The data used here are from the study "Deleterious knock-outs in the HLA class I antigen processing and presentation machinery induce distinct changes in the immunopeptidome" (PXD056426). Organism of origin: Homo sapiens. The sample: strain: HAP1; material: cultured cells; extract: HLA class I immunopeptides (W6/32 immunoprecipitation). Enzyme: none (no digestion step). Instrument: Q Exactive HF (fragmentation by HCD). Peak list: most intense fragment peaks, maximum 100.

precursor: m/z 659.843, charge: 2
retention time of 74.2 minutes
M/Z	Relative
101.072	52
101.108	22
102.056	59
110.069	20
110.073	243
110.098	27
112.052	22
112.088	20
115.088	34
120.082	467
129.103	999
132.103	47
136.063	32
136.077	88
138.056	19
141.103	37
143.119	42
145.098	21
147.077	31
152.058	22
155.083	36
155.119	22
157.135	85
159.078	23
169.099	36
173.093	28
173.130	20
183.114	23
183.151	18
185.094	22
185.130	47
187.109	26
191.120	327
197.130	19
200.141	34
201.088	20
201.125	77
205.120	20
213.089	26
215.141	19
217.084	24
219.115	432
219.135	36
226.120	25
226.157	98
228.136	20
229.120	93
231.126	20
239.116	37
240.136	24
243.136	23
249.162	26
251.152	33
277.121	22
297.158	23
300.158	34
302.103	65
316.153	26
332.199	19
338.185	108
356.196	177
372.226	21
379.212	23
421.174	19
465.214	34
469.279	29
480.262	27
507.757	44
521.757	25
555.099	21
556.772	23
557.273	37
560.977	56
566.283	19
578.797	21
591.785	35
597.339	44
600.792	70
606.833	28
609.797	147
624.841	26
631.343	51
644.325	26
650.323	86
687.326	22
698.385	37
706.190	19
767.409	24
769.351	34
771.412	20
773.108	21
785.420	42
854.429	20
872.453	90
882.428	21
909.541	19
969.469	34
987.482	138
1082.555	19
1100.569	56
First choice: FAIDSSTGAIHTV [confident]
Chemical formula: C58H91N15O20 | Intensity explained: 39% | Bond coverage: 9 of 12 | Source protein: Protocadherin Fat 1 (FAT1, Q14517) | Species: Homo sapiens | Precursor neutral mass: 1317.671 Da
Annotation: immonium H 110.073; immonium F 120.082; a2 191.120; y2-H2O 201.125; b2 219.115; y2 219.135; AID internal 300.158; IDS internal 316.153; b3 332.199; y3-H2O 338.185; y3 356.196; GAIH internal 379.212; y4 469.279; y6 597.339; y7 698.385; y8-H2O 767.409; y8 785.420; y9 872.453; y10-H2O 969.469; y10 987.482